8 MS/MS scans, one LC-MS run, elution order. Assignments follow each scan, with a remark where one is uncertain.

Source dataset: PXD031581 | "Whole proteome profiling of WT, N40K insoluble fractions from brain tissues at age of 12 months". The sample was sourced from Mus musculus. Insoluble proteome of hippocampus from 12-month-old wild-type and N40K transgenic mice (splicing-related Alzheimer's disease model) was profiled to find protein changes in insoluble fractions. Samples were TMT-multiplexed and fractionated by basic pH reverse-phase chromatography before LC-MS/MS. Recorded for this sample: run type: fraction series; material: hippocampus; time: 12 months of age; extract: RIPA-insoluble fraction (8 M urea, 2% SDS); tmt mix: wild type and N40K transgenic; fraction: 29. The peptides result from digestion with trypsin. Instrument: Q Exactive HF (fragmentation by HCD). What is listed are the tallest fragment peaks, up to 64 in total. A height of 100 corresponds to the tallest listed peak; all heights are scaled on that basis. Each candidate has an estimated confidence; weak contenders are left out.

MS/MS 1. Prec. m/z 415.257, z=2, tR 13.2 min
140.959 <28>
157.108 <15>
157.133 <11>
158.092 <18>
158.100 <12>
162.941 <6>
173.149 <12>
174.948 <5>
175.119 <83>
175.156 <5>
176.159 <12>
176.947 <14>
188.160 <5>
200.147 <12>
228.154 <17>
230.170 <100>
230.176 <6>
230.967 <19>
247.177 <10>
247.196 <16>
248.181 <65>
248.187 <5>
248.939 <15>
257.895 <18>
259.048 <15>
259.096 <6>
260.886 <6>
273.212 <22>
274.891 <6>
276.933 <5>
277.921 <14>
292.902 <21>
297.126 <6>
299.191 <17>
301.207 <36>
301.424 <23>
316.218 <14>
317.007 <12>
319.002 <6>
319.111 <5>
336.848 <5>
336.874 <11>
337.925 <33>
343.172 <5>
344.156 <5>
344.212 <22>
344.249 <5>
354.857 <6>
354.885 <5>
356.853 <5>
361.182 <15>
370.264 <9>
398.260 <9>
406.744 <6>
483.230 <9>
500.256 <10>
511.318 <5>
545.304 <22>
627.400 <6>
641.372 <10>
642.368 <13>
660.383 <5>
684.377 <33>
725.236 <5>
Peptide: no confident match

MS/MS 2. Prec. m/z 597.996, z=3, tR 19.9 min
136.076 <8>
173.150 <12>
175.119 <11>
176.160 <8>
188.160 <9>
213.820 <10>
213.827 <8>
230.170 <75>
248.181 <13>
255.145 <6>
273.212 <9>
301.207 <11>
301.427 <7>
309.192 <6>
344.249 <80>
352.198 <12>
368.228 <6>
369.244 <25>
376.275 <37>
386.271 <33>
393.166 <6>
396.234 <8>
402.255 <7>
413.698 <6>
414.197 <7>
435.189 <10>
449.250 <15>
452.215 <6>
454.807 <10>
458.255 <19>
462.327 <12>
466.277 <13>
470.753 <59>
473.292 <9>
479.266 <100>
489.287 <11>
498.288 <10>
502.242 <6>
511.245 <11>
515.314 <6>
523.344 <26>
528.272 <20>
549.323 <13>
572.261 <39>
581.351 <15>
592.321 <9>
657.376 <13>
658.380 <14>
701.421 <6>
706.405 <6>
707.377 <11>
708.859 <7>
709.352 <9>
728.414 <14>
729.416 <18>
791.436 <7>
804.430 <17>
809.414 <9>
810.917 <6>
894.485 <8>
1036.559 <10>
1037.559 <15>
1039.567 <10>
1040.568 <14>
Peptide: [+229.1629]-ERPGRYPSEDK[+229.1629] (0.60)
Peaks accounted for:
  230.17 tag ion
  376.28 y1
  804.43 y5
  707.38 y4
  498.29 b2-NH3
  473.29 y2-H2O
  592.32 prec-NH3^3+
  136.08 Y immonium
  708.86 b10^2+
  515.31 b2
Further peaks fit a co-eluting peptide: [+229.1629]-ATSPAAPPPR (2+, m/z 597.35): y1 175.12, b2 402.26, y4 466.28, b3 489.29, b5 657.38, b6 728.41

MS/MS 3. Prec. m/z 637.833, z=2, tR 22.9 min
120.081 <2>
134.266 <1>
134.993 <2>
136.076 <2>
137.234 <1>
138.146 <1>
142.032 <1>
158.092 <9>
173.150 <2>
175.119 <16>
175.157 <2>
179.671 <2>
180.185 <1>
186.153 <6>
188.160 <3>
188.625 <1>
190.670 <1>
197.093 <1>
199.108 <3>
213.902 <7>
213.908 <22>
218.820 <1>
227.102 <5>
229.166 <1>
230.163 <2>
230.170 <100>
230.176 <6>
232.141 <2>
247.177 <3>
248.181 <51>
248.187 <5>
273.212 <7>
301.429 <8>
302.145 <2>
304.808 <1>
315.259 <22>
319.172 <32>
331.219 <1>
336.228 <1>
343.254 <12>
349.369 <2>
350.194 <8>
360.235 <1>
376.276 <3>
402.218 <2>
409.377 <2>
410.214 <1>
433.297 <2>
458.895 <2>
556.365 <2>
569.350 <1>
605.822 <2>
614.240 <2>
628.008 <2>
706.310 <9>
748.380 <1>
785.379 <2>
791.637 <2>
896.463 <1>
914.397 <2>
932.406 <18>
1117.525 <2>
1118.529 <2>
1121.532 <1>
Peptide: [+229.1629]-IPEGGTGDSGR (0.65)
Peaks accounted for:
  230.17 tag ion
  319.17 y3
  315.26 a1
  932.41 y10
  175.12 y1
  343.25 b1
  158.09 y1-NH3
  706.31 y8
  914.40 y10-H2O
  302.15 y3-NH3
  232.14 y2
  569.35 b3

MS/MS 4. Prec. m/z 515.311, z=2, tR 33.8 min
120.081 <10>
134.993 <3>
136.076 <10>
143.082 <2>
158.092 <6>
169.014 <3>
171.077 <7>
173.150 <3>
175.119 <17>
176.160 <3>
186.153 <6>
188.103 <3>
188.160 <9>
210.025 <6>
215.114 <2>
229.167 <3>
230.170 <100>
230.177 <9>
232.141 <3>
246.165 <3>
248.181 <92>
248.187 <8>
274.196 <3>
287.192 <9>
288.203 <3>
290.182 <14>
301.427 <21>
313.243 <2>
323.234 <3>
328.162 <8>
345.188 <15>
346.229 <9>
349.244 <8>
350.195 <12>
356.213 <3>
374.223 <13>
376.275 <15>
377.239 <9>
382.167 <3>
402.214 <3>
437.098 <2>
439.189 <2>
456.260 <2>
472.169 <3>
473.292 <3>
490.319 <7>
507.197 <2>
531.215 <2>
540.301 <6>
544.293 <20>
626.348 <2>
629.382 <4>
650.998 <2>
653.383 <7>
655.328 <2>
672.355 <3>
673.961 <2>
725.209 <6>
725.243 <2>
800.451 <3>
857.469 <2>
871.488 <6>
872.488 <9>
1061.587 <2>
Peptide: no reliable match

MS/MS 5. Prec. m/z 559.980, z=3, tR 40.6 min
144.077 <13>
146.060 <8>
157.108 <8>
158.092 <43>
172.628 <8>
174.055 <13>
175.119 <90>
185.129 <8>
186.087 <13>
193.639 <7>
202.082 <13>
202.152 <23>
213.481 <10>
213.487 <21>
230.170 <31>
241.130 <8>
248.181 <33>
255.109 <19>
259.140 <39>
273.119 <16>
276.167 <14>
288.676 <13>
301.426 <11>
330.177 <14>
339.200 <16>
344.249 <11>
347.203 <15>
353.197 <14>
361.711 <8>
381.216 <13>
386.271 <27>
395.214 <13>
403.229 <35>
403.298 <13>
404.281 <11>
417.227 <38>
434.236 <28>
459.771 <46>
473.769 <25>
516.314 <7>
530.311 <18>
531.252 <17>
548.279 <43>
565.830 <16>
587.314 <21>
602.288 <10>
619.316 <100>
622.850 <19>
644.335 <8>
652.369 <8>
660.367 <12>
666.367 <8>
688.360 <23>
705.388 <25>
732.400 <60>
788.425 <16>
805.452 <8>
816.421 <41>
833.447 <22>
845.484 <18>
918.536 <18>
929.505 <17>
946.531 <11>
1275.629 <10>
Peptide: [+229.1629]-RVSSWTRYHTR (0.30)
Peaks accounted for:
  175.12 y1
  158.09 y1-NH3
  259.14 y2-NH3
  417.23 y6^2+
  230.17 tag ion
  386.27 b1
  473.77 b6^2+
  918.54 a6
  845.48 b5
  929.51 b6-NH3
  276.17 y2
  395.21 y3-H2O
  946.53 b6
  1275.63 y10-NH3
  157.11 y1-H2O
  193.64 b1^2+

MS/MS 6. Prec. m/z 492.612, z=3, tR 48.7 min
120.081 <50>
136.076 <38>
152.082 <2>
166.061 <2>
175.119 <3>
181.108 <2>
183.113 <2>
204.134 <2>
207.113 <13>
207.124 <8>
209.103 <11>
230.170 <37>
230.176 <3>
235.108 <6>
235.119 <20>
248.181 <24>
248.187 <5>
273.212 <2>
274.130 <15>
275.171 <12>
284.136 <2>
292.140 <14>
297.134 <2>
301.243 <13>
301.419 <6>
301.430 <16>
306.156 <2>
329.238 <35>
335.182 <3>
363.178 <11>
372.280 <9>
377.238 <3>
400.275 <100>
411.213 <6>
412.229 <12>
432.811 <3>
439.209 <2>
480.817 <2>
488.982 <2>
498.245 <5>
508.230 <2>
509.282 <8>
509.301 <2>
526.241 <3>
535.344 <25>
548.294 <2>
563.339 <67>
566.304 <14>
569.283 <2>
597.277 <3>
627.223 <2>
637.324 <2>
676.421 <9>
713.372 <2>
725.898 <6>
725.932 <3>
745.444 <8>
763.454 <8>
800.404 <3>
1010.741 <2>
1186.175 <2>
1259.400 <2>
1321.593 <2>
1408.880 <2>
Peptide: no reliable match

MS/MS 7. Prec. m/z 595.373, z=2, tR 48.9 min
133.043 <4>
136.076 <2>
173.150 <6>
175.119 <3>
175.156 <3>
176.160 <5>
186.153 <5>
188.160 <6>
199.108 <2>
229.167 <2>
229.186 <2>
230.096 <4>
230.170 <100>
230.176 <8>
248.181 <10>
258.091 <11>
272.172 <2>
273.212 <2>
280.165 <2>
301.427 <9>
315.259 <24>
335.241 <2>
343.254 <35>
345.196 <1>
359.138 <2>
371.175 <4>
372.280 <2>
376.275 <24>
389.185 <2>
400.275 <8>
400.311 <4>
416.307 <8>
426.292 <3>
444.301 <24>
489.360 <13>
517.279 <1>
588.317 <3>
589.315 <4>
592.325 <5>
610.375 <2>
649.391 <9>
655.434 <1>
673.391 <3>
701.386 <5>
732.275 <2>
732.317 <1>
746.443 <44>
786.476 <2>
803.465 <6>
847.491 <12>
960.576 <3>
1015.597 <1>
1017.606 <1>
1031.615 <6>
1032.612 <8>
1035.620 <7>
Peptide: no reliable match

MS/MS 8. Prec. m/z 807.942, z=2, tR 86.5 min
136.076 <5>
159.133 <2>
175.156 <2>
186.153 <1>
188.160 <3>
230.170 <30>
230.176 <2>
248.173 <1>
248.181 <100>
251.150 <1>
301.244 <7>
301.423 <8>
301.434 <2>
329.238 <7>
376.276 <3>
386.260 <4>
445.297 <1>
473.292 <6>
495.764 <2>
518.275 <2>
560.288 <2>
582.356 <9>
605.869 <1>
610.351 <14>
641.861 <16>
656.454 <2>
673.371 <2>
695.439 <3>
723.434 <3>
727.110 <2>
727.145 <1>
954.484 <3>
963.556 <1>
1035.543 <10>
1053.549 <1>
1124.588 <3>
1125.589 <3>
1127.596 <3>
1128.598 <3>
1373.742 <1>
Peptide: unassigned